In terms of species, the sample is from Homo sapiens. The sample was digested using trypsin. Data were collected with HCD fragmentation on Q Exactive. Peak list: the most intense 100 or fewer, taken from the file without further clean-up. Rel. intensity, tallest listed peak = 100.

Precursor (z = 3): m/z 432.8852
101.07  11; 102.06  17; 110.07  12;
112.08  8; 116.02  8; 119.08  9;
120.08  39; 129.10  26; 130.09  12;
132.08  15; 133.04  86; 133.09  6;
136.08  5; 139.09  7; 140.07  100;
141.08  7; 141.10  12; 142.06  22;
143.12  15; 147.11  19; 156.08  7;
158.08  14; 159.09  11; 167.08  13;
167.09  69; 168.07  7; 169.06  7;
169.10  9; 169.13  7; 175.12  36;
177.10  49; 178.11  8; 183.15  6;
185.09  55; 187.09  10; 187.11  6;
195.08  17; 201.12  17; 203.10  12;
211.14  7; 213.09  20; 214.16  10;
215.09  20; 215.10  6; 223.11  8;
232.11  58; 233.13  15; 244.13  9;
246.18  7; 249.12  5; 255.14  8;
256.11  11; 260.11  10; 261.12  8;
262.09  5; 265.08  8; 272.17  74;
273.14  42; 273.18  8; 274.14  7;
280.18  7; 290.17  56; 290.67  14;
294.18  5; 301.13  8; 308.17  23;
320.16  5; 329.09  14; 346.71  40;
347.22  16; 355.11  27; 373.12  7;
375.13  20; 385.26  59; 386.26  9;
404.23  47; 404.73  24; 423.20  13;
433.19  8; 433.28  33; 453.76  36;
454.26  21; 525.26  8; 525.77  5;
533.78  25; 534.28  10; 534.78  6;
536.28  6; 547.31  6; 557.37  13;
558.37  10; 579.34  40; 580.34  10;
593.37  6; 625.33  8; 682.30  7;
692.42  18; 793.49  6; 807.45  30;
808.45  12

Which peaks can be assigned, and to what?
102.06 is a1, 110.07 is imm. H, 133.04 is imm. C(cam), 175.12 is y1, 203.10 is a2, 213.09 is b2-H2O, 255.14 is y2-NH3, 272.17 is y2, 273.18 is y2 isotope, 290.17 is y4++, 290.67 is y4++ isotope, 346.71 is y5++, 347.22 is y5++ isotope, 373.12 is b3-H2O, 375.13 is internal C(+57.02)VD, 385.26 is y3, 386.26 is y3 isotope, 404.23 is y6++, 404.73 is y6++ isotope, 423.20 is internal DLH(+57.02), 453.76 is y7++, 454.26 is y7++ isotope, 525.26 is y8-NH3++, 525.77 is y8-NH3++ isotope, 533.78 is y8++, 534.28 is y8++ isotope, 534.78 is y8++ 2nd isotope, 536.28 is internal DLH(+57.02)L, 579.34 is y4, 580.34 is y4 isotope, 692.42 is y5, 807.45 is y6, 808.45 is y6 isotope

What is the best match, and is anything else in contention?
ETC(+57.02)VDLH(+57.02)LPR
Probability correct: 90%
Other possibilities: none